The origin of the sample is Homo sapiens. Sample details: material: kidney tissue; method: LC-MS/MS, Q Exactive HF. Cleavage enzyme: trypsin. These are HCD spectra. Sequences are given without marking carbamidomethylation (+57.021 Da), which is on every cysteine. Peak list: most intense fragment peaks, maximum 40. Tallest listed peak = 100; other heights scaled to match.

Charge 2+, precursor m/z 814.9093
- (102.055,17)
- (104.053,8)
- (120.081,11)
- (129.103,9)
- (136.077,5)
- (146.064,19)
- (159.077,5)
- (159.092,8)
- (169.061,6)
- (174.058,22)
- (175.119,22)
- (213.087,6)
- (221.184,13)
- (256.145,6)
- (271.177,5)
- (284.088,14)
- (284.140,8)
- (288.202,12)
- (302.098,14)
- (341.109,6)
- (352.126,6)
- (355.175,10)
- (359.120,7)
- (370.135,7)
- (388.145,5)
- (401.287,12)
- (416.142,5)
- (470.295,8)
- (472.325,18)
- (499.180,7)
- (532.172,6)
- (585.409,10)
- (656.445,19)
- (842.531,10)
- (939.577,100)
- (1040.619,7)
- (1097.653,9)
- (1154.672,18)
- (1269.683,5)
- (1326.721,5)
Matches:
1. [Acetyl]-MEGDGGTPWALALLR 99%
Mods: acetylation on the N-terminus; Elemental formula: C72H113N19O22S; Theoretical neutral mass: 1627.8028 Da; Mass error: +0.7 ppm; Precursor neutral mass: 1627.804 Da; Order taken from the database: none
Fragment annotation: 175.12 y_1 | 288.20 y_2 | 401.29 y_3 | 472.33 y_4 | 585.41 y_5 | 656.45 y_6 | 842.53 y_7 | 939.58 y_8 | 470.30 y_8(2+) | 1040.62 y_9 | 1097.65 y_10 | 1154.67 y_11 | 1269.68 y_12 | 1326.72 y_13 | 174.06 b_1 | 532.17 b_5 | 271.18 y_2-NH3 | 146.06 a_1 | 159.08 int. GT | 256.15 int. PW-CO | 284.09 int. EGD-H2O | 284.14 int. PW | 302.10 int. EGD | 355.18 int. PWA | 359.12 int. EGDG | 102.06 E immonium | 104.05 M immonium | 159.09 W immonium